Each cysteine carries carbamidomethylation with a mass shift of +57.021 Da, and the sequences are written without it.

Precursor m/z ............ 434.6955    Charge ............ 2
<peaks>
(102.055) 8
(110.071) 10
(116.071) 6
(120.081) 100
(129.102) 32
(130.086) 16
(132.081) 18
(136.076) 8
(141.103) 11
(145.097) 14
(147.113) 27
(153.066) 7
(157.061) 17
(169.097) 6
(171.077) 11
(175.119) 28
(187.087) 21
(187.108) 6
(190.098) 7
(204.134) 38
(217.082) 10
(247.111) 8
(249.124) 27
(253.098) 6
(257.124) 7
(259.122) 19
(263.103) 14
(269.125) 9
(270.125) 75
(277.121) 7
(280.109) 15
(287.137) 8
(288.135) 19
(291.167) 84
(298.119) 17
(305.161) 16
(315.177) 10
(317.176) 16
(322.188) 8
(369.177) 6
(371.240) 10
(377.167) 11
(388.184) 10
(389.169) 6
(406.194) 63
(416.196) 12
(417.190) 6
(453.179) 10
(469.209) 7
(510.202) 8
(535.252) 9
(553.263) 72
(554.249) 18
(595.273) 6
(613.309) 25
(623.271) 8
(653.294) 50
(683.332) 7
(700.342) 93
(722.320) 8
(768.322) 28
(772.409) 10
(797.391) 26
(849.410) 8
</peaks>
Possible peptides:
  EWFDSGK, 99%
Elemental formula: C40H53N9O13
Calculated monoisotopic mass: 867.3763 Da
Precursor error: +0.2 ppm
Matched intensity: 40%
Protein match: NADP-dependent oxidoreductase domain-containing protein (g.36223, A0A1B6FRX0)
Residues: 68-74
Observed mass: 867.376 Da
Order not fixed by the main ion series: E1-W2
Annotated peaks: 102.055 [a1]; 120.081 [F immonium]; 129.102 [y1-H2O]; 130.086 [y1-NH3]; 147.113 [y1]; 187.108 [y2-NH3]; 204.134 [y2]; 288.135 [a2]; 291.167 [y3]; 298.119 [b2-H2O]; 388.184 [y4-H2O]; 389.169 [y4-NH3]; 406.194 [y4]; 535.252 [y5-H2O]; 553.263 [y5]; 722.320 [y6-NH3]

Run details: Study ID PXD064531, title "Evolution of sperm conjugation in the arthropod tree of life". The proteins were cleaved with trypsin. The instrument was Orbitrap Fusion Lumos.